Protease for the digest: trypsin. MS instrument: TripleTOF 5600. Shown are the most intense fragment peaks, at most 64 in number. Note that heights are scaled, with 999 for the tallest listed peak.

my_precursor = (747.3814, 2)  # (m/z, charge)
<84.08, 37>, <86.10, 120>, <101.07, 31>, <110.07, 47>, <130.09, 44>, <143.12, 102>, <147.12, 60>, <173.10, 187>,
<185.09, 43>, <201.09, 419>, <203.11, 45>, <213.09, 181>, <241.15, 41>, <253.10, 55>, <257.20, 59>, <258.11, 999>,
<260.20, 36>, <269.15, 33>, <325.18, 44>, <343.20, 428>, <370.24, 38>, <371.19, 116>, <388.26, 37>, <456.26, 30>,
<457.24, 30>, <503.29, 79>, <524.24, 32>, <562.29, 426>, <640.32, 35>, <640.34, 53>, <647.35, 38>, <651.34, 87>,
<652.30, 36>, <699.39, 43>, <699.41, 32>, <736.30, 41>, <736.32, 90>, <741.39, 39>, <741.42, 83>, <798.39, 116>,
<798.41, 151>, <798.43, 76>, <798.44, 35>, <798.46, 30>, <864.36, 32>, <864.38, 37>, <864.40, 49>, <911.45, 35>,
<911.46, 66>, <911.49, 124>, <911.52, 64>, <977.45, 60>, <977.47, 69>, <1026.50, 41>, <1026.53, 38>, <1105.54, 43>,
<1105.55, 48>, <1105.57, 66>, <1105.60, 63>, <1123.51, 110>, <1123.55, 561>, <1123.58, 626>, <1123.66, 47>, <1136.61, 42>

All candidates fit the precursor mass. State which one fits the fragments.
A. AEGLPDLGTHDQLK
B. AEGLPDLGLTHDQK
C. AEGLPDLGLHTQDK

Answer: A, AEGLPDLGTHDQLK.

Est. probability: 99%
What each peak is:
84.08 immonium K-NH3
86.10 immonium L/I
110.07 immonium H
147.12 y1
173.10 a2
185.09 int(PD-CO)
201.09 b2
213.09 int(PD)
253.10 int(HD)
258.11 b3
260.20 y2
343.20 a4
370.24 y3-H2O
371.19 b4
388.26 y3
456.26 y8²⁺
503.29 y4
562.29 y10²⁺
640.34 y5
647.35 y12²⁺
741.39 y6
798.41 y7
911.49 y8
1026.53 y9
1105.57 y10-H2O
1123.58 y10